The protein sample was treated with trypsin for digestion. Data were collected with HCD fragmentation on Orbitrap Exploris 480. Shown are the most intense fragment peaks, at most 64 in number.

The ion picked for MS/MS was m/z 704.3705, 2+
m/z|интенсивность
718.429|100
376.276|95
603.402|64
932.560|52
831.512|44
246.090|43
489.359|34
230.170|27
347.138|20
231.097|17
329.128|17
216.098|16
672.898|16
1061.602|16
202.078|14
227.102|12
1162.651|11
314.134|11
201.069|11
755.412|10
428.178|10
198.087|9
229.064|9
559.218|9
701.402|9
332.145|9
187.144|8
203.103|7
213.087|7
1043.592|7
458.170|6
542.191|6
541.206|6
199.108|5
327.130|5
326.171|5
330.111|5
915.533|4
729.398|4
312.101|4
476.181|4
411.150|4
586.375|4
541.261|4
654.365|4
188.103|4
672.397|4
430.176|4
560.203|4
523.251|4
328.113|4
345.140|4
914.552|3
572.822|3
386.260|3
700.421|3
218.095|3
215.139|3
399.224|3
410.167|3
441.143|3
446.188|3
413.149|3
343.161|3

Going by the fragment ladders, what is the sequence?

Neutral precursor mass: 1406.726 Da, from m/z 704.3705 at charge 2+.

y ladder as read from the C-terminus, with water plus a proton (19.018) as the base:
y1 376.276: +357.258 = K(+229.16)
y2 489.359: +113.083 = L/I
y3 603.402: +114.043 = N
y4 718.429: +115.027 = D
y5 831.512: +113.083 = L/I
y6 932.560: +101.048 = T
y7 1061.602: +129.042 = E
y8 1162.651: +101.049 = T
MH+ - last y ion: 245.08 = maybe M + N; order not shown

Reading the b ions from the N-terminus, with a proton (1.007) as the start:
b2 246.090: +245.083 = maybe M + N; order not shown
b3 347.138: +101.048 = T
b4 476.181: +129.043 = E

What the steps support is (245.083 Da)TETLDNLK(tmt); they leave the rest open. L = Leu or Ile.

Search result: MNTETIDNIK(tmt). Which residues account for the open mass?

245.083 Da is MN, whose residues add up to 245.083.
Calculated mass 1406.728 Da; observed 1406.726 Da.

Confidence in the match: 99%
Peak assignments:
m/z 376.276: y1 +K(tmt)
m/z 489.359: y2 +I
m/z 603.402: y3 +N
m/z 718.429: y4 +D
m/z 831.512: y5 +I
m/z 932.560: y6 +T
m/z 1061.602: y7 +E
m/z 1162.651: y8 +T
m/z 246.090: b2 +MN
m/z 347.138: b3 +T
m/z 476.181: b4 +E
m/z 586.375: y3-NH3
m/z 700.421: y4-H2O
m/z 701.402: y4-NH3
m/z 914.552: y6-H2O
m/z 915.533: y6-NH3
m/z 1043.592: y7-H2O
m/z 572.822: y8-H2O 2+
m/z 229.064: b2-NH3
m/z 329.128: b3-H2O
m/z 330.111: b3-NH3
m/z 458.170: b4-H2O
m/z 559.218: b5-H2O
m/z 560.203: b5-NH3
m/z 218.095: a2
m/z 187.144: TI-CO internal
m/z 188.103: NT-CO internal
m/z 198.087: NT-H2O internal
m/z 203.103: TE-CO internal
m/z 213.087: TE-H2O internal
m/z 215.139: TI internal
m/z 216.098: NT internal
m/z 231.097: TE internal
m/z 314.134: TET-H2O internal
m/z 327.130: NTE-H2O internal
m/z 332.145: TET internal
m/z 343.161: IDN internal
m/z 345.140: NTE internal
m/z 446.188: NTET internal
m/z 230.170: whole tag